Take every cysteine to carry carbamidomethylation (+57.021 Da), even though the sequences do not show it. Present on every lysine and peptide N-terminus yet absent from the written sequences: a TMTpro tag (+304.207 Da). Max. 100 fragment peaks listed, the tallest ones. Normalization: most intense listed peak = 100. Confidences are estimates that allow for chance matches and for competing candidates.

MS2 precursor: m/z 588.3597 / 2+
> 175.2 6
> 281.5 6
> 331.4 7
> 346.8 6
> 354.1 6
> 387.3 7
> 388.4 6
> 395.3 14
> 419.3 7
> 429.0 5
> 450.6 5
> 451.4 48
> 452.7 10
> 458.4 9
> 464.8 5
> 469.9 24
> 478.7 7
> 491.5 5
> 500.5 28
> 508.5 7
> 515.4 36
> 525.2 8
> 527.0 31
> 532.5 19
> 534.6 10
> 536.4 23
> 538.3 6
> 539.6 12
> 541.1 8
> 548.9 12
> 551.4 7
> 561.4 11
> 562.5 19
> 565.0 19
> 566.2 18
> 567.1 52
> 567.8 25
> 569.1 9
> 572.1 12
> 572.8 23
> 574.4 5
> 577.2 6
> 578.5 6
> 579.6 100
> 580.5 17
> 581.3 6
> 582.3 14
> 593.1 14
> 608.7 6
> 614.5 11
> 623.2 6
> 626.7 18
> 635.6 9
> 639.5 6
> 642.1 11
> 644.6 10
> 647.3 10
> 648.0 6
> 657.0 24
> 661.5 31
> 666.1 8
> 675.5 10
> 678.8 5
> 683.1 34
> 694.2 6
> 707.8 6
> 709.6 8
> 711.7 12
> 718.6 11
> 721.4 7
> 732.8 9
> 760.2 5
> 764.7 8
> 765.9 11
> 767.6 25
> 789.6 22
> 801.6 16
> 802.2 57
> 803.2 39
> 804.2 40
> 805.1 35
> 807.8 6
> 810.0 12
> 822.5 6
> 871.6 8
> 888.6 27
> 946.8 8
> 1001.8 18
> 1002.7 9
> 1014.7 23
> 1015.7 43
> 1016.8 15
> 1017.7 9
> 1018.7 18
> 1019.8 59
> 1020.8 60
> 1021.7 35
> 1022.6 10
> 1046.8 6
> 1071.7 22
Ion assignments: 175.2 y1 +R | 387.3 y3 +VL | 515.4 y4 +Q | 419.3 b1 +N | 532.5 b2 +L | 661.5 b3 +E | 789.6 b4 +Q | 888.6 b5 +V | 1001.8 b6 +L | 871.6 b5-NH3 | 644.6 y5 or b3-NH3 | 579.6 parent-H2O^2+ | 1002.7 b6 M+1
Hits:
1. NLEQVLR [90%]
Calculated mass: 1174.6995 Da
Precursor mass error: +4.6 ppm
Share of listed intensity explained: 18%
Bond coverage: 6 of 6
Organism: Homo sapiens
Measured neutral mass: 1174.705 Da
Residues the ladder does not order: none

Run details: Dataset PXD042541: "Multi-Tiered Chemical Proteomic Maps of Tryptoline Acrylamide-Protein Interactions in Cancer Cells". Sampled organism(s): Homo sapiens. Recorded for this sample: strain: Ramos; material: cells. The protein sample was treated with trypsin for digestion. The data were collected using CID fragmentation. Fragment m/z values are accurate only to about 0.5.